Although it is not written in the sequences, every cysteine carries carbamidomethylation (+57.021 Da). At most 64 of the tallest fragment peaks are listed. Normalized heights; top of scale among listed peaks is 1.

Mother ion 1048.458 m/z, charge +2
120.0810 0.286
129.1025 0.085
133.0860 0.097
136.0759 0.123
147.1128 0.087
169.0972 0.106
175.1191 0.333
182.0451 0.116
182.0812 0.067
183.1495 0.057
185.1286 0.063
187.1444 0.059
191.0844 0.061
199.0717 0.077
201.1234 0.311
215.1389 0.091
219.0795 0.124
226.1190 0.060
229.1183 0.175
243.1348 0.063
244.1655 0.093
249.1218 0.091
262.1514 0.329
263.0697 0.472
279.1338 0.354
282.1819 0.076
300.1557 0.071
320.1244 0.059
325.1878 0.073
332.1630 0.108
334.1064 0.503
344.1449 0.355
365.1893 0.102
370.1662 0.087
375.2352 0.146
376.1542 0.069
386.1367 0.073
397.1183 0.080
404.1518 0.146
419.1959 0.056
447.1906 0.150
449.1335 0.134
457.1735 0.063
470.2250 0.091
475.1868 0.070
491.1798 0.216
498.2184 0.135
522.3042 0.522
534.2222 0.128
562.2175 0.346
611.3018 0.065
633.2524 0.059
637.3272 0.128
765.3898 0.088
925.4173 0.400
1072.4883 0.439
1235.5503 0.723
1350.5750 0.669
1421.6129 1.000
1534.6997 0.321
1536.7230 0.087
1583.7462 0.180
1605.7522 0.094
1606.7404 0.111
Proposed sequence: DIDM(+15.99)ALADYFCQDFISR, probability 99%
PTMs: oxidation on M4 | Chemical formula: C91H134N22O31S2 | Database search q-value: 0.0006 | Precursor neutral mass: 2094.901 Da | Order not shown by the fragments: D1-I2
Fragment ions: 1421.6129 [y11]; 1235.5503 [y9]; 1350.5750 [y10]; 522.3042 [y4]; 334.1064 [internal DM(+15.99)A]; 263.0697 [internal DM(+15.99)]; 1072.4883 [y8]; 925.4173 [y7]; 344.1449 [b3]; 562.2175 [b5]; 175.1191 [y1]; 262.1514 [y2]; 1534.6997 [y12]; 201.1234 [a2]; 120.0810 [immonium F]; 491.1798 [b4]; 229.1183 [b2]; 447.1906 [internal IDM(+15.99)A]; 375.2352 [y3]; 498.2184 [b5-CH4SO]; 637.3272 [y5]; 534.2222 [a5]; 219.0795 [internal M(+15.99)A]; 136.0759 [immonium Y]; 332.1630 [internal M(+15.99)AL]; 765.3898 [y6]; 300.1557 [internal LAD]; 376.1542 [internal IDM(+15.99)]; 611.3018 [b6-CH4SO]; 185.1286 [internal AL]; 191.0844 [internal M(+15.99)A-CO]

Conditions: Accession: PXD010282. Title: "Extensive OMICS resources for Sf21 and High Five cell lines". The study's record names Spodoptera frugiperda and Trichoplusia ni. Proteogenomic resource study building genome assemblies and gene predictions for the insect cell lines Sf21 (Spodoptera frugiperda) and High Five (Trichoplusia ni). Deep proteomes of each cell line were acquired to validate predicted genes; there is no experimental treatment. Sample details: strain: Sf21; material: cells; extract: tryptic peptides, high pH reversed-phase prefractionated; method: MaxQuant Andromeda peak list, HCD FTMS. Proteins were digested with trypsin. Peaks come from MaxQuant's processed lists, in which most multiply charged fragments are given as 1+.